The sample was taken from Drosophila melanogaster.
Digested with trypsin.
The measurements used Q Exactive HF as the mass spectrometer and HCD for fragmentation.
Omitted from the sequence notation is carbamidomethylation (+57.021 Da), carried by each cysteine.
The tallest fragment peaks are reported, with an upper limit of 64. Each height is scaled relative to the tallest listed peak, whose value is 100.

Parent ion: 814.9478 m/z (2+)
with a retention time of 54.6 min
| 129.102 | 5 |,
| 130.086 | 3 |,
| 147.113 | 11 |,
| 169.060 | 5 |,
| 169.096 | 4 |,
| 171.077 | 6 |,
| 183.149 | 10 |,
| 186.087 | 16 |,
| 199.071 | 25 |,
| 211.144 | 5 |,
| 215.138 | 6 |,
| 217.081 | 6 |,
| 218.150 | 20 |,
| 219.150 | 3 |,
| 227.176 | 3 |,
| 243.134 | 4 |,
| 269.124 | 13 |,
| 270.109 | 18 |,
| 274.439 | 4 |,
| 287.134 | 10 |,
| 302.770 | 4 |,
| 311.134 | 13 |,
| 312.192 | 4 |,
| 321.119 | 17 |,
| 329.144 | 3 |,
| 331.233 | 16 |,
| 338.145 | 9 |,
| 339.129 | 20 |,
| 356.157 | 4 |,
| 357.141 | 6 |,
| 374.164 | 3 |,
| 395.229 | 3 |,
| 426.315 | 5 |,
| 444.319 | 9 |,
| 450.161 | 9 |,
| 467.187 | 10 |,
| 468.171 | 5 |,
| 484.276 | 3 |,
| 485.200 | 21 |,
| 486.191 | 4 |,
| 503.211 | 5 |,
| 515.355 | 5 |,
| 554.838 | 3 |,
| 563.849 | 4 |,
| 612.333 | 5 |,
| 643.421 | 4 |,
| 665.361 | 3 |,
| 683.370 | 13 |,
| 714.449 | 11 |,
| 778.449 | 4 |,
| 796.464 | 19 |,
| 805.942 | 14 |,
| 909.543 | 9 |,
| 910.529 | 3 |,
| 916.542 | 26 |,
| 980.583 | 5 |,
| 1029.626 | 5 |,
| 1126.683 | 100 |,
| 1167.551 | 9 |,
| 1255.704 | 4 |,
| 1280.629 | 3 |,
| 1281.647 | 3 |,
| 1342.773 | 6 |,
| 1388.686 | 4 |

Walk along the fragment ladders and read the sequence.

Since the precursor at m/z 814.9478 has charge 2+, its neutral mass is 1627.881 Da.

y ladder (C-terminus first), start = water + proton (19.018):
y1 147.113: +128.095 = K
y2 218.150: +71.037 = A
y3 331.233: +113.083 = L/I
y4 444.319: +113.086 = L/I
y5 515.355: +71.036 = A
y6 643.421: +128.066 = Q
y7 714.449: +71.028 = A
y9 916.542: +202.093 = a gap, perhaps A + M, or T + T
y10 1029.626: +113.084 = L/I
y11 1126.683: +97.057 = P
y13 1342.773: +216.090 = a gap, perhaps D + T, or E + S
How far from the last y ion to MH+? 286.12 = a gap that this step does not resolve

b series, N-terminal end first, starting from the mass of a proton (1.007):
b2 186.087: +185.080 = a gap, perhaps A + N, or G + Q
b3 287.134: +101.047 = T
b4 374.164: +87.030 = S
b5 503.211: +129.047 = E

What the steps support is [185.080]TSEPL[202.093]AQALLAK; they leave the rest open. L = Leu or Ile.

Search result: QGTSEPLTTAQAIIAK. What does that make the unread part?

185.080 = QG (calculated 185.080)
202.093 = TT (calculated 202.095)
Total: 1627.878 Da calculated, 1627.881 Da from the precursor.

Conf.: confident
Assigned peaks: 129.102 [y1-H2O], 130.086 [y1-NH3], 147.113 [y1], 169.060 [b2-NH3], 183.149 [PL-CO internal], 186.087 [b2], 199.071 [SE-H2O internal], 211.144 [PL internal], 215.138 [LT internal], 217.081 [SE internal], 218.150 [y2], 227.176 [II internal], 269.124 [b3-H2O], 270.109 [b3-NH3], 287.134 [b3], 312.192 [PLT internal], 331.233 [y3], 356.157 [b4-H2O], 357.141 [b4-NH3], 374.164 [b4], 444.319 [y4], 484.276 [PLTTA internal], 485.200 [b5-H2O], 486.191 [b5-NH3], 503.211 [b5], 515.355 [y5], 554.838 [y11-H2O²⁺], 563.849 [y11²⁺], 612.333 [PLTTAQ internal], 643.421 [y6], 714.449 [y7], 805.942 [precursor-H2O²⁺], 916.542 [y9], 1029.626 [y10], 1126.683 [y11], 1167.551 [b12-H2O], 1280.629 [b13-H2O], 1281.647 [b13-NH3], 1342.773 [y13]